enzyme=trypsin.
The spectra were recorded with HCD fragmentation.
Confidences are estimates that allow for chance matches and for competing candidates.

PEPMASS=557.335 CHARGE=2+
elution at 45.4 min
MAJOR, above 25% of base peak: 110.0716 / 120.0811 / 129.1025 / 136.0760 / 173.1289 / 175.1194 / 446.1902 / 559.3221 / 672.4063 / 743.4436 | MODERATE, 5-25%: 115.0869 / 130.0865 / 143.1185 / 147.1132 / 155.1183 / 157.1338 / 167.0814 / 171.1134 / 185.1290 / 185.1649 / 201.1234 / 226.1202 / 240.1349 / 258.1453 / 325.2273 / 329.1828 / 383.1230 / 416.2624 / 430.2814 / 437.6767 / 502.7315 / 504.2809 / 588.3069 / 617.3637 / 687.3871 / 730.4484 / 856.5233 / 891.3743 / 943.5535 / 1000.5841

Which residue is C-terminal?
Residue: arginine (R).

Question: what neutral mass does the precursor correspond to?
1112.655 Da, i.e. (m/z − 1.00728) × 2.

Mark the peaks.
a(2) (143.1185), b(2) (171.1134), y(1) (175.1194), b(3)-H2O (240.1349), b(3) (258.1453), internal GSIA (329.1828), y(4) (430.2814), y(5) (559.3221), y(6) (672.4063), y(7) (743.4436), y(8) (856.5233), y(9) (943.5535), y(10) (1000.5841)

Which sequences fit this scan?
LGSIAIEAALR
How sure: 0.99

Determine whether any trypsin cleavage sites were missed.
The peptide contains none.

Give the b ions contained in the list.
b2 and b3.

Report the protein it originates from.
Acetyl-CoA C-acetyltransferase (LOC123120873, A0A3B6MNW7), residues 33 to 43 (not unique: other genes encoding it, 1).